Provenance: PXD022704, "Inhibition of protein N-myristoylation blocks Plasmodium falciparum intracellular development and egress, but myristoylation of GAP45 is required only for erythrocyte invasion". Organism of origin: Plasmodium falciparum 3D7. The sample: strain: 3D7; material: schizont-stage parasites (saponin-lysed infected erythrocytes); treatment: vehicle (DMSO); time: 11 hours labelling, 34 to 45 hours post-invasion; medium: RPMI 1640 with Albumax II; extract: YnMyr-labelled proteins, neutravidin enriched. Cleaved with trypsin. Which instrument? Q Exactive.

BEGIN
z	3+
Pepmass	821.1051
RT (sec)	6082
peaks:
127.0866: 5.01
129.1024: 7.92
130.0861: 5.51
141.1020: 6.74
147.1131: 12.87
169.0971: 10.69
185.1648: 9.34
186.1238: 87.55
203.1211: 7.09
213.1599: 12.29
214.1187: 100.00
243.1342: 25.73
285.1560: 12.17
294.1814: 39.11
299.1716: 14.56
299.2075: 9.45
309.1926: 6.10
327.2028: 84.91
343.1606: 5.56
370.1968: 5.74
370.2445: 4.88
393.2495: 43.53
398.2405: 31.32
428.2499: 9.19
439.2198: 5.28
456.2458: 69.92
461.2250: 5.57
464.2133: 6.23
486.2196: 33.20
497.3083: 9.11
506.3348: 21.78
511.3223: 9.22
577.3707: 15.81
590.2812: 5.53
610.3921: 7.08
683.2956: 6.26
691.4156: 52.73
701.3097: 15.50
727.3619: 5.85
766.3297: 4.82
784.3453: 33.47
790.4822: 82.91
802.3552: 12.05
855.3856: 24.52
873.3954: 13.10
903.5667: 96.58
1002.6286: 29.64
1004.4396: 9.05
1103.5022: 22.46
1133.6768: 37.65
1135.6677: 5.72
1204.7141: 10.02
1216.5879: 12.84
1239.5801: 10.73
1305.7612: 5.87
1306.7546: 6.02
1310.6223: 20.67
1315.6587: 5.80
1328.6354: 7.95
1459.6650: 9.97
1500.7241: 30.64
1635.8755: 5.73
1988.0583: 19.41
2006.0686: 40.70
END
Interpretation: NVLQ[Deamidated]PSSVDSQTAMVLVNAIVFK
Confidence in the match: 99%
Calculated mass: 2460.2934 Da
Precursor error: +0.0 ppm
Matched intensity: 79%
Backbone bonds with an ion: 17 of 22
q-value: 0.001
Organism: Gallus gallus
Neutral mass: 2460.293 Da
Order not shown by the fragments: N1-V2, P5-S7, D9-Q11
Annotation:
y1-H2O: 129.1024
y1-NH3: 130.0861
y1: 147.1131
int(VL-CO): 185.1648
a2: 186.1238
int(VL): 213.1599
b2: 214.1187
int(LQ[Deamidated]): 243.1342
int(VNA): 285.1560
y2: 294.1814
int(NAI): 299.1716
a3: 299.2075
b3-H2O: 309.1926
b3: 327.2028
y3: 393.2495
int(LVNA): 398.2405
a4: 428.2499
b4-NH3: 439.2198
b4: 456.2458
int(PSSVD): 486.2196
y4: 506.3348
y5: 577.3707
y6: 691.4156
b7: 727.3619
y7: 790.4822
y8: 903.5667
y9: 1002.6286
y10: 1133.6768
y11: 1204.7141
b12-H2O: 1239.5801
y12: 1305.7612
y12+i: 1306.7546
b13-H2O: 1310.6223
b13: 1328.6354
b14: 1459.6650
y15: 1635.8755
y19-H2O: 1988.0583
y19: 2006.0686